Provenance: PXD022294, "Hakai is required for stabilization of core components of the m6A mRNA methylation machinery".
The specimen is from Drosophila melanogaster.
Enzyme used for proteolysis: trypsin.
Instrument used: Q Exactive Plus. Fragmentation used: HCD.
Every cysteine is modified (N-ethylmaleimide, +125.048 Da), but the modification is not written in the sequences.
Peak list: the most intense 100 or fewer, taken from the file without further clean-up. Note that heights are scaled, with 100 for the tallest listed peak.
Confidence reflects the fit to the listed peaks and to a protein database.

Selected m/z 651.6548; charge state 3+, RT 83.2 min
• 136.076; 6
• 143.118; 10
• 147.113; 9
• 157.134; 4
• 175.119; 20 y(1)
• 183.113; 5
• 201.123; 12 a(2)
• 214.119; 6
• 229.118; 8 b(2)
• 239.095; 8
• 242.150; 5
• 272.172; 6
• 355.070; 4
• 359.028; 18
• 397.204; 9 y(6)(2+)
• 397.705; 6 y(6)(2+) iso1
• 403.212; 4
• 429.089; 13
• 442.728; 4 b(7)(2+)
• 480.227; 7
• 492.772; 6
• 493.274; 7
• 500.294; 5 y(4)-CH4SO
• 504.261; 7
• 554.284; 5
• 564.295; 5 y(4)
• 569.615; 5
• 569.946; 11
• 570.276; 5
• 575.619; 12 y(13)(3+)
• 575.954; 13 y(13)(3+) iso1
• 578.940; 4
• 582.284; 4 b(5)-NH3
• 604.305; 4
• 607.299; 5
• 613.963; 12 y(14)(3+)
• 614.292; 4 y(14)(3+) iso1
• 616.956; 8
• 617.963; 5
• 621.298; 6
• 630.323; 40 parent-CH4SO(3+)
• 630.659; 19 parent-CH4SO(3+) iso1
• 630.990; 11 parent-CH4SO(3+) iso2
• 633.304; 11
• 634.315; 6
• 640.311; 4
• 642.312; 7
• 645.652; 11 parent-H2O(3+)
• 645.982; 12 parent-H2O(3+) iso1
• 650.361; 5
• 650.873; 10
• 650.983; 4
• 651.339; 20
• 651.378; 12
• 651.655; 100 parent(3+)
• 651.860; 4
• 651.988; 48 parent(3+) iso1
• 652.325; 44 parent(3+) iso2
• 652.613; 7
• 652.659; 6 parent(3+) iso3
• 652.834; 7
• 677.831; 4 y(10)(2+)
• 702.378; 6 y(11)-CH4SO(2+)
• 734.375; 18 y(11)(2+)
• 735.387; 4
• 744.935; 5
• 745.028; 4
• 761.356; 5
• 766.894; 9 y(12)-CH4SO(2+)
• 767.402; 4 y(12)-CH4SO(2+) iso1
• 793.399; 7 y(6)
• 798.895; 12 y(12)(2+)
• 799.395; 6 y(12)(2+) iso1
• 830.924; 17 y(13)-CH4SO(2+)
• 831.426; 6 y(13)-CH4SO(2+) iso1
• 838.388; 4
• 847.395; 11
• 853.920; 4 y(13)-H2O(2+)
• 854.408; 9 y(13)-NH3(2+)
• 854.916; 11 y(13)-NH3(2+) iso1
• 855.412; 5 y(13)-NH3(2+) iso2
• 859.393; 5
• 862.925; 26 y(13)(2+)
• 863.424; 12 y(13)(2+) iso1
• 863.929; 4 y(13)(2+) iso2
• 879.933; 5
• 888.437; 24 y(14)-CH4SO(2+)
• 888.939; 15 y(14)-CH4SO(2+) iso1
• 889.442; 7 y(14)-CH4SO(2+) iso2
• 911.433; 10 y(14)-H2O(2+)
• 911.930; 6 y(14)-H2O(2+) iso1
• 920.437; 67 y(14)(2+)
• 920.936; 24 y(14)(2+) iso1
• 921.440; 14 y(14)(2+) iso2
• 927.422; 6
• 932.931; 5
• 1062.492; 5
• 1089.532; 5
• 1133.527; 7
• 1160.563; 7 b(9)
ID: IDQEIREFETQM[Oxidation]NKR, probability 99%
Molecular formula: C81H133N25O29S; Calculated mass: 1951.9422 Da